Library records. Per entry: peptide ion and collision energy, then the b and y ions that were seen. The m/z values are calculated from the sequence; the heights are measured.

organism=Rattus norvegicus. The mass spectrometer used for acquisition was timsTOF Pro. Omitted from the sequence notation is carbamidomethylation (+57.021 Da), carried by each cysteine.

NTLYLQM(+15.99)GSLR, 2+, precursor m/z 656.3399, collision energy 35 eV
329.182 / 81 = b3, 492.245 / 85 = b4, 579.292 / 100 = y5, 707.350 / 62 = y6, 820.435 / 95 = y7, 983.498 / 82 = y8
1096.582 / 89 = y9

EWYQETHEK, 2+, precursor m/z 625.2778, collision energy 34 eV
276.155 / 30 = y2, 316.129 / 44 = b2, 413.214 / 100 = y3, 479.193 / 34 = b3, 514.262 / 54 = y4, 607.251 / 36 = b4
643.305 / 99 = y5, 736.294 / 28 = b5, 771.363 / 100 = y6, 837.341 / 27 = b6, 934.427 / 71 = y7, 1103.443 / 16 = b8
1120.506 / 7 = y8

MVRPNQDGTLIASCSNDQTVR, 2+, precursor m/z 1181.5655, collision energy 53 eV
503.294 / 27 = y4, 732.363 / 68 = y6, 819.396 / 46 = y7, 841.398 / 57 = b7, 1066.458 / 62 = y9, 1225.636 / 100 = b11
1250.579 / 27 = y11, 1521.733 / 90 = y14

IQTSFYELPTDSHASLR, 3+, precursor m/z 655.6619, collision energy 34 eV
242.150 / 69 = b2, 343.198 / 49 = b3, 430.230 / 40 = b4, 446.272 / 25 = y4, 492.249 / 96 = y9++, 548.791 / 41 = y10++
577.298 / 89 = b5, 583.331 / 17 = y5, 670.363 / 23 = y6, 694.844 / 100 = y12++, 768.378 / 45 = y13++, 785.390 / 9 = y7
811.894 / 54 = y14++, 862.418 / 83 = y15++, 869.404 / 30 = b7, 886.438 / 44 = y8, 926.447 / 70 = y16++, 983.490 / 50 = y9
1096.575 / 31 = y10, 1225.617 / 73 = y11

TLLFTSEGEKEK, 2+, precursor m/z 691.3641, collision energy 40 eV
215.139 / 97 = b2, 328.223 / 70 = b3, 404.250 / 23 = y3, 590.314 / 100 = y5, 719.357 / 44 = y6, 806.389 / 86 = y7
907.437 / 92 = y8, 1054.505 / 52 = y9, 1167.589 / 70 = y10

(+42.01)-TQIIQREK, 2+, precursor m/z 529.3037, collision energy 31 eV
272.124 / 45 = b2, 385.208 / 26 = b3, 432.257 / 44 = y3, 498.292 / 23 = b4, 560.315 / 54 = y4, 626.351 / 24 = b5
673.399 / 100 = y5, 786.483 / 31 = y6

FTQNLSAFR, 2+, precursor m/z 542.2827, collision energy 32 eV
249.123 / 34 = b2, 322.187 / 26 = y2, 377.182 / 32 = b3, 393.224 / 29 = y3, 480.257 / 75 = y4, 593.341 / 36 = y5
604.309 / 21 = b5, 707.383 / 57 = y6, 835.442 / 100 = y7, 936.490 / 39 = y8

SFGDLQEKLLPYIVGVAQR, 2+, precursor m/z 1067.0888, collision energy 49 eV
303.178 / 73 = y2, 374.215 / 95 = y3, 407.156 / 100 = b4, 473.283 / 76 = y4, 520.240 / 61 = b5, 530.305 / 95 = y5
629.373 / 66 = y6, 648.299 / 58 = b6, 742.457 / 74 = y7, 777.341 / 96 = b7, 905.436 / 32 = b8, 905.520 / 27 = y8
1002.573 / 100 = y9, 1018.520 / 69 = b9, 1115.657 / 44 = y10, 1131.604 / 25 = b10, 1228.741 / 45 = y11, 1356.836 / 94 = y12
1391.721 / 57 = b12, 1485.879 / 53 = y13, 1603.873 / 46 = b14

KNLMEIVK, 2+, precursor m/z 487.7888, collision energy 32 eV
359.265 / 66 = y3, 487.270 / 53 = b4, 488.308 / 58 = y4, 616.312 / 66 = b5, 619.348 / 75 = y5, 729.396 / 48 = b6
732.432 / 44 = y6, 846.475 / 100 = y7

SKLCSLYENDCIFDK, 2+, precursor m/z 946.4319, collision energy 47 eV
329.218 / 63 = b3, 409.208 / 100 = y3, 522.292 / 96 = y4, 689.365 / 74 = b6, 911.393 / 77 = y7, 1040.435 / 77 = y8
1203.499 / 60 = y9, 1403.615 / 68 = y11, 1483.656 / 69 = b12

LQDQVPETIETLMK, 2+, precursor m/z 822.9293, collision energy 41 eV
357.177 / 61 = b3, 485.235 / 62 = b4, 584.304 / 100 = b5, 621.328 / 46 = y5, 810.399 / 59 = b7, 835.459 / 53 = y7
1061.555 / 60 = y9, 1160.623 / 7 = y10, 1288.682 / 19 = y11, 1403.709 / 7 = y12

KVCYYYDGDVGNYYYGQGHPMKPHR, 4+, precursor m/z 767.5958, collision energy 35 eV
383.213 / 33 = y6++, 388.201 / 22 = b3, 409.231 / 29 = y3, 439.199 / 40 = b6++, 451.743 / 36 = y7++, 496.713 / 36 = b7++
525.224 / 36 = b8++, 537.326 / 19 = y4, 544.283 / 27 = y9++, 551.265 / 18 = b4, 572.793 / 47 = y10++, 582.737 / 27 = b9++
654.325 / 41 = y11++, 660.782 / 28 = b11++, 668.366 / 26 = y5, 714.328 / 48 = b5, 717.803 / 23 = b12++, 735.857 / 49 = y12++
765.419 / 27 = y6, 799.335 / 15 = b13++, 817.388 / 44 = y13++, 874.410 / 28 = y14++, 877.391 / 26 = b6, 902.478 / 11 = y7
902.920 / 100 = y15++, 952.455 / 19 = y16++, 959.499 / 19 = y8, 992.418 / 11 = b7, 1009.968 / 27 = y17++, 1049.440 / 16 = b8
1164.467 / 23 = b9, 1263.535 / 25 = b10, 1307.643 / 12 = y11, 1320.557 / 15 = b11, 1434.599 / 18 = b12, 1470.706 / 7 = y12